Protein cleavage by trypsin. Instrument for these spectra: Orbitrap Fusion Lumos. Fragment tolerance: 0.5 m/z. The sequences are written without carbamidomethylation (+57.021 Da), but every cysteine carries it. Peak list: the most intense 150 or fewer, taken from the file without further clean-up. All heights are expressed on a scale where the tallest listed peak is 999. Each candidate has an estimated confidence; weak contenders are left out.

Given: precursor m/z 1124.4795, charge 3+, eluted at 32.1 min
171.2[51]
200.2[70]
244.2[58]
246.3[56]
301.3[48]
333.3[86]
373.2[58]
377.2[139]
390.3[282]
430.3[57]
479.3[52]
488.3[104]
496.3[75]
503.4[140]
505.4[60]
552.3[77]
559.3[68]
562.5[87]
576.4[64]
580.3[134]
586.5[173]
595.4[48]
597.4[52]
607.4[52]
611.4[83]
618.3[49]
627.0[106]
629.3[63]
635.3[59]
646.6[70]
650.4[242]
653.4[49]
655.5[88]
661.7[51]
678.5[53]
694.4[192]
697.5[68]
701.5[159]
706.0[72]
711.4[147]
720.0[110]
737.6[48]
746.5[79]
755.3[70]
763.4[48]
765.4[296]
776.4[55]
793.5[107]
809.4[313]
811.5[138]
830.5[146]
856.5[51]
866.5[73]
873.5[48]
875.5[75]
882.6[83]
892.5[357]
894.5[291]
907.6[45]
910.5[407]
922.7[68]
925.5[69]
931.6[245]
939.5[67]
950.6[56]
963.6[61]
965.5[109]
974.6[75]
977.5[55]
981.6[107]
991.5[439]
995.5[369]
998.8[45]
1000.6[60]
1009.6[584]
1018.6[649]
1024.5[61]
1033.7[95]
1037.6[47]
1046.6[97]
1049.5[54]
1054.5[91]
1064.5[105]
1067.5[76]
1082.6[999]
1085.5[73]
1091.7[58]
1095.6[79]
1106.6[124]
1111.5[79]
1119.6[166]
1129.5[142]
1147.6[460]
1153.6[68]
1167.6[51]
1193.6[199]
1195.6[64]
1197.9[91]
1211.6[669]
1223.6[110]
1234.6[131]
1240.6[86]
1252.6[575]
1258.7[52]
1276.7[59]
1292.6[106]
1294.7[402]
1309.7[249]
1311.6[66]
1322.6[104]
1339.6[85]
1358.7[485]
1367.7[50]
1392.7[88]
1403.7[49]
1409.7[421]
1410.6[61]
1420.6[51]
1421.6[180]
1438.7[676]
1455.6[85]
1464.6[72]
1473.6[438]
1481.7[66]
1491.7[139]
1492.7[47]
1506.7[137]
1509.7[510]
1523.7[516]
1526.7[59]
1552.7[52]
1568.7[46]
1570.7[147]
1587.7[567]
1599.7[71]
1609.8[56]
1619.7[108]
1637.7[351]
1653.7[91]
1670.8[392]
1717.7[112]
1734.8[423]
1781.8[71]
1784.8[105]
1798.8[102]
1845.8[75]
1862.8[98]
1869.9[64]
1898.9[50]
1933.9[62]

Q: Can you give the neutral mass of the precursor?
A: Using (m/z − 1.00728) × 3, the mass is 3370.417 Da.

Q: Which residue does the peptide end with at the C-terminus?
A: R = arginine.

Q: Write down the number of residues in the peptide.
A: The peptide has 30 residues.

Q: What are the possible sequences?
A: VVDEHNDTVNEGEAQFNDFESTEDM[+15.9949]LGSAR, 0.99

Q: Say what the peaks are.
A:
| m/z | ion |
|---|---|
| 246.3 | y2 +AR |
| 333.3 | y3 +S |
| 390.3 | y4 +G |
| 503.4 | y5 +L |
| 650.4 | y6 +M[+15.9949] |
| 765.4 | y7 +D |
| 894.5 | y8 +E |
| 995.5 | y9 +T |
| 1082.6 | y10 +S |
| 1211.6 | y11 +E |
| 1358.7 | y12 +F |
| 1473.6 | y13 +D |
| 1587.7 | y14 +N |
| 1734.8 | y15 +F |
| 1862.8 | y16 +Q |
| 1933.9 | y17 +A |
| 1339.6 | y24(2+) |
| 580.3 | b5 |
| 694.4 | b6 +N |
| 809.4 | b7 +D |
| 910.5 | b8 +T |
| 1009.6 | b9 +V |
| 505.4 | b9(2+) |
| 562.5 | b10(2+) +N |
| 1252.6 | b11 +E |
| 627.0 | b11(2+) |
| 1309.7 | b12 +G |
| 655.5 | b12(2+) |
| 1438.7 | b13 +E |
| 720.0 | b13(2+) |
| 1509.7 | b14 +A |
| 1637.7 | b15 +Q |
| 1784.8 | b16 +F |
| 1898.9 | b17 +N |
| 373.2 | y4-NH3 |
| 1064.5 | y10-H2O |
| 1193.6 | y11-H2O |
| 1455.6 | y13-H2O |
| 1570.7 | y14-NH3 |
| 1845.8 | y16-NH3 |
| 991.5 | b9-H2O |
| 1106.6 | b10-NH3 |
| 1234.6 | b11-H2O |
| 1292.6 | b12-NH3 |
| 1420.6 | b13-H2O |
| 1421.6 | b13-NH3 |
| 1619.7 | b15-H2O |
| 171.2 | a2 |
| 552.3 | a5 |
| 981.6 | a9 |
| 1095.6 | a10 |
| 892.5 | b8-H2O or b16(2+) |
| 1491.7 | b26(2+) or b14-H2O |